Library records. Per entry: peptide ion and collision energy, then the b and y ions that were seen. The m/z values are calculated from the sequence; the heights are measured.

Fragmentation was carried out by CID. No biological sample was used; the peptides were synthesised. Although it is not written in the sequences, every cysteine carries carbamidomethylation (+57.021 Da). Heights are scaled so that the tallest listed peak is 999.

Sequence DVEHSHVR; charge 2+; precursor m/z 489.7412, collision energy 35
481.204 ; intensité 999 b4
432.228 ; intensité 547 y7++
498.278 ; intensité 415 y4
318.172 ; intensité 396 y5++
635.337 ; intensité 339 y5
382.694 ; intensité 320 y6++
411.246 ; intensité 226 y3
764.380 ; intensité 207 y6
175.119 ; intensité 170 y1
215.103 ; intensité 113 b2
274.187 ; intensité 113 y2
804.363 ; intensité 94 b7
568.236 ; intensité 75 b5
705.295 ; intensité 57 b6
344.145 ; intensité 19 b3

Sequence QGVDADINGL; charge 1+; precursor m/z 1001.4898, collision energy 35
699.331 ; intensité 999 b7
870.395 ; intensité 695 b9
813.374 ; intensité 608 b8
586.247 ; intensité 391 b6
717.341 ; intensité 261 y7
816.410 ; intensité 217 y8
531.277 ; intensité 174 y5
602.314 ; intensité 174 y6
471.220 ; intensité 87 b5
303.166 ; intensité 43 y3
400.183 ; intensité 43 b4
416.250 ; intensité 43 y4
873.431 ; intensité 43 y9

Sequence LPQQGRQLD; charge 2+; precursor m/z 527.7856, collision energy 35
471.244 ; intensité 999 y8++
461.267 ; intensité 280 b8++
404.725 ; intensité 200 b7++
588.310 ; intensité 130 y5
716.369 ; intensité 110 y6
844.427 ; intensité 80 y7
422.717 ; intensité 70 y7++
467.261 ; intensité 50 b4
211.144 ; intensité 30 b2
808.442 ; intensité 30 b7
247.129 ; intensité 20 y2
339.203 ; intensité 20 b3
680.384 ; intensité 20 b6
941.480 ; intensité 20 y8
340.696 ; intensité 10 b6++

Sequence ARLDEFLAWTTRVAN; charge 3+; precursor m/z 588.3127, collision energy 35
815.939 ; intensité 999 b14++
780.420 ; intensité 519 b13++
730.886 ; intensité 400 b12++
424.225 ; intensité 350 y7++
732.367 ; intensité 150 b6
551.788 ; intensité 140 b9++
459.267 ; intensité 90 y4
602.311 ; intensité 90 b10++
560.315 ; intensité 80 y5
458.748 ; intensité 70 b8++
661.363 ; intensité 60 y6
916.489 ; intensité 60 b8
303.166 ; intensité 50 y3
423.229 ; intensité 50 b7++
845.452 ; intensité 40 b7
652.835 ; intensité 30 b11++
768.396 ; intensité 30 y13++
847.442 ; intensité 30 y7
654.341 ; intensité 20 y11++
846.447 ; intensité 20 y14++
918.479 ; intensité 20 y8
204.098 ; intensité 10 y2
456.257 ; intensité 10 b4

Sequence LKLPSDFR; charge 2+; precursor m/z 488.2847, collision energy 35
621.299 ; intensité 999 y5
734.383 ; intensité 869 y6
322.187 ; intensité 490 y2
654.382 ; intensité 410 b6
242.186 ; intensité 370 b2
355.270 ; intensité 350 b3
270.181 ; intensité 90 b5++
431.743 ; intensité 90 y7++
367.695 ; intensité 40 y6++
524.246 ; intensité 20 y4

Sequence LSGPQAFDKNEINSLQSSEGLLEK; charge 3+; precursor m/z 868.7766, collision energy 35
990.510 ; intensité 999 y9
862.452 ; intensité 529 y8
1304.669 ; intensité 340 y12
559.345 ; intensité 310 y5
775.420 ; intensité 310 y7
807.910 ; intensité 300 b15++
1108.545 ; intensité 230 b21++
1190.626 ; intensité 230 y11
1229.608 ; intensité 210 b23++
650.830 ; intensité 200 b12++
1103.594 ; intensité 190 y10
1300.653 ; intensité 180 b12
751.368 ; intensité 170 b14++
1202.603 ; intensité 160 y22++
389.239 ; intensité 150 y3
1023.492 ; intensité 150 b19++
1026.018 ; intensité 150 y18++
1165.087 ; intensité 150 b22++
688.388 ; intensité 140 y6
707.852 ; intensité 140 b13++
701.362 ; intensité 130 b7
816.389 ; intensité 110 b8
915.455 ; intensité 110 b17++
1187.569 ; intensité 110 b11
594.288 ; intensité 100 b11++
554.293 ; intensité 80 b6
709.380 ; intensité 80 y13++
1061.537 ; intensité 80 y19++
502.324 ; intensité 70 y4
894.971 ; intensité 70 y16++
952.484 ; intensité 70 y17++
1052.003 ; intensité 70 b20++
652.838 ; intensité 60 y12++
958.971 ; intensité 60 b18++
483.256 ; intensité 50 b5
830.923 ; intensité 50 y15++
1174.092 ; intensité 40 y21++
1414.696 ; intensité 40 b13
276.155 ; intensité 30 y2
552.301 ; intensité 30 y10++
944.484 ; intensité 30 b9
1417.753 ; intensité 30 y13
1614.812 ; intensité 30 b15
495.759 ; intensité 20 y9++
1058.526 ; intensité 20 b10
1246.119 ; intensité 20 y23++
1501.728 ; intensité 20 b14
258.145 ; intensité 10 b3
595.817 ; intensité 10 y11++
773.902 ; intensité 10 y14++

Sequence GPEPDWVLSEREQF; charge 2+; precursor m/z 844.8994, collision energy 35
908.447 ; intensité 999 y7
795.363 ; intensité 939 y6
703.341 ; intensité 809 y11++
1405.675 ; intensité 799 y11
762.360 ; intensité 500 b13++
1007.516 ; intensité 490 y8
1193.595 ; intensité 470 y9
781.352 ; intensité 370 b7
579.289 ; intensité 290 y4
894.436 ; intensité 290 b8
816.389 ; intensité 250 y13++
708.331 ; intensité 220 y5
496.204 ; intensité 170 b5
682.283 ; intensité 160 b6
284.124 ; intensité 130 b3
1395.654 ; intensité 130 b12
1266.611 ; intensité 100 b11
654.815 ; intensité 80 y10++
698.331 ; intensité 80 b12++
1110.510 ; intensité 80 b10
597.301 ; intensité 70 y9++
767.862 ; intensité 70 y12++
981.468 ; intensité 70 b9
1308.622 ; intensité 40 y10
1534.717 ; intensité 40 y12
381.177 ; intensité 30 b4
633.809 ; intensité 30 b11++
294.145 ; intensité 20 y2
423.187 ; intensité 20 y3
454.727 ; intensité 20 y7++

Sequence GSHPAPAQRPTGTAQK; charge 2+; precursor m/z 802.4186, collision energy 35
661.862 ; intensité 999 y13++
1322.718 ; intensité 969 y13
1154.628 ; intensité 749 y11
730.392 ; intensité 529 y14++
729.366 ; intensité 320 b15++
282.120 ; intensité 230 b3
577.817 ; intensité 180 y11++
450.210 ; intensité 170 b5
665.337 ; intensité 170 b14++
1225.665 ; intensité 150 y12
858.479 ; intensité 130 y8
902.459 ; intensité 110 b9
986.538 ; intensité 100 y9
613.336 ; intensité 90 y12++
702.378 ; intensité 80 y7
579.294 ; intensité 60 b12++
746.358 ; intensité 60 b8
346.208 ; intensité 40 y3
504.278 ; intensité 20 y5
547.262 ; intensité 20 b6
618.299 ; intensité 20 b7
1157.581 ; intensité 20 b12
1258.629 ; intensité 20 b13
447.256 ; intensité 10 y4
605.325 ; intensité 10 y6
1329.666 ; intensité 10 b14